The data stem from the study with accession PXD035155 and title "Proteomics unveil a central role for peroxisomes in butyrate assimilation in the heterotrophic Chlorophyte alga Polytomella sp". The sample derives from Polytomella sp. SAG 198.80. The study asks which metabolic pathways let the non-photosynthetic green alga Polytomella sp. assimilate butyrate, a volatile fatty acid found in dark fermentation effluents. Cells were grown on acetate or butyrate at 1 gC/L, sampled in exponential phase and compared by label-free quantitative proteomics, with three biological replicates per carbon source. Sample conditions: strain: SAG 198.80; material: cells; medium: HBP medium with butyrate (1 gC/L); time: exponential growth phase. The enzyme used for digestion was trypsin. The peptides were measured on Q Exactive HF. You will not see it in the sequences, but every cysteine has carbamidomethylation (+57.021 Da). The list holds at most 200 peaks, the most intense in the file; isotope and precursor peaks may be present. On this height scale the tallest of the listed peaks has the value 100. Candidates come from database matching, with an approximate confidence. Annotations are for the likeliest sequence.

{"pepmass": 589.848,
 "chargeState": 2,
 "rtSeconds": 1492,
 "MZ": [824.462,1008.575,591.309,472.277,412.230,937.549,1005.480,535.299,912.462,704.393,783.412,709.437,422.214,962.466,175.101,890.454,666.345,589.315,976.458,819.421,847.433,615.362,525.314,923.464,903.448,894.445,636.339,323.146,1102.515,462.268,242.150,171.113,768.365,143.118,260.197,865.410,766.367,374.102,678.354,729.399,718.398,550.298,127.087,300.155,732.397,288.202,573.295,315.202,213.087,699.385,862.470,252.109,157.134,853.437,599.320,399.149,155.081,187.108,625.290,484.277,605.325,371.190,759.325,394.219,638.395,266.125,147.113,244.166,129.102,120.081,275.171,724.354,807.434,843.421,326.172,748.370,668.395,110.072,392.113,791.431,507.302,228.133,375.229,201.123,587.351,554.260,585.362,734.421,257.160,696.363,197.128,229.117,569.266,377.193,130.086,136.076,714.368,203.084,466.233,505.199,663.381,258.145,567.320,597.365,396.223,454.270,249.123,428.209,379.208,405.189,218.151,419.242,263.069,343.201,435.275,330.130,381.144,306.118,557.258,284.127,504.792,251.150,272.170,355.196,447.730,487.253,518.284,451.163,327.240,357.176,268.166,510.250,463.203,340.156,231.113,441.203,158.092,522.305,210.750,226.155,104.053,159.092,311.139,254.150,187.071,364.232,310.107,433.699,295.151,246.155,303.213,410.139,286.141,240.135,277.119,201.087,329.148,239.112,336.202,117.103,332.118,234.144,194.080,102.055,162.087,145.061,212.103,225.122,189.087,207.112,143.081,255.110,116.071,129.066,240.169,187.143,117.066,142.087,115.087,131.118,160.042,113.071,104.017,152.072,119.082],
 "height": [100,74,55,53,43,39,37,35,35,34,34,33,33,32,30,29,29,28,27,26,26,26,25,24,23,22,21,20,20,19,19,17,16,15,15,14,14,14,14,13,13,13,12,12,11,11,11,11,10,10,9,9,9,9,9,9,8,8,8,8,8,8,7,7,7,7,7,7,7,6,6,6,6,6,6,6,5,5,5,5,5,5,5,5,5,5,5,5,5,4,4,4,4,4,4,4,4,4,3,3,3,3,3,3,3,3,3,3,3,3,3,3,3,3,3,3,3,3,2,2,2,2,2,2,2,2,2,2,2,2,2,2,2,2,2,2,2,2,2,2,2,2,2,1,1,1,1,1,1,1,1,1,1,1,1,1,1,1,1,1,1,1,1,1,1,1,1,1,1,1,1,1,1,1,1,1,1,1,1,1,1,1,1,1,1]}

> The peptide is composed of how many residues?
11 residues long.

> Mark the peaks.
147.113 y1 +K, 275.171 y2 +Q, 412.230 y3 +H, 525.314 y4 +I, 638.395 y5 +I, 709.437 y6 +A, 824.462 y7 +D, 937.549 y8 +I, 1008.575 y9 +A, 504.792 y9++, 171.113 b2 +AV, 242.150 b3 +A, 129.102 y1-H2O, 130.086 y1-NH3, 257.160 y2-H2O, 258.145 y2-NH3, 394.219 y3-H2O, 507.302 y4-H2O, 807.434 y7-NH3, 143.118 a2, 300.155 int AID, 364.232 int IIH, 371.190 int AIDA, 379.208 int IHQ, 435.275 int AIIH, 110.072 immonium H

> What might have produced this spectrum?
AVAIDAIIHQK (prob. 99%)